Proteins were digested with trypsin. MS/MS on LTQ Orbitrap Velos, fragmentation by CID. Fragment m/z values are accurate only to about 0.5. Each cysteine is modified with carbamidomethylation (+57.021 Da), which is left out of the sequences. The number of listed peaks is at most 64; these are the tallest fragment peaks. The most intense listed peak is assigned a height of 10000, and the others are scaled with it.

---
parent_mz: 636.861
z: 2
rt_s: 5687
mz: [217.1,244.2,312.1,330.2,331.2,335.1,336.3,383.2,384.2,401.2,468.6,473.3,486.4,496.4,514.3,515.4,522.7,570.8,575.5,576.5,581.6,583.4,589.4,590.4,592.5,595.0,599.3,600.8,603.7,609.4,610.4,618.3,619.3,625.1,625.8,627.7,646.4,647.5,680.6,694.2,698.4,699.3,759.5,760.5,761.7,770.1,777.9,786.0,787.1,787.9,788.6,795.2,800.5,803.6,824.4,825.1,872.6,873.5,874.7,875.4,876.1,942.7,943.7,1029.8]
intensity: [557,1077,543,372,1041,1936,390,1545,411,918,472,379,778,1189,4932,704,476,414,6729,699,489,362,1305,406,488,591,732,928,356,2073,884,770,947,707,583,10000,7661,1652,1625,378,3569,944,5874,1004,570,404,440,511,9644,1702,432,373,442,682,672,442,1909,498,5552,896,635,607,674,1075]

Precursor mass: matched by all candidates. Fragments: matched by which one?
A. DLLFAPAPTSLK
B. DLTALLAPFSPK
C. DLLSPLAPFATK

It's B: DLTALLAPFSPK.

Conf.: almost certain
Peaks accounted for: y2 244.2; b3-H2O 312.1; b3 330.2; y3 331.2; b4-H2O 383.2; b4 401.2; b5-H2O 496.4; b5 514.3; b5 iso1 515.4; y5 575.5; y5 iso1 576.5; b6-H2O 609.4; b6-H2O iso1 610.4; precursor-H2O 2+ 627.7; y6 646.4; y6 iso1 647.5; b7 698.4; b7 iso1 699.3; y7 759.5; y7 iso1 760.5; y8 872.6; y8 iso1 873.5; y9 943.7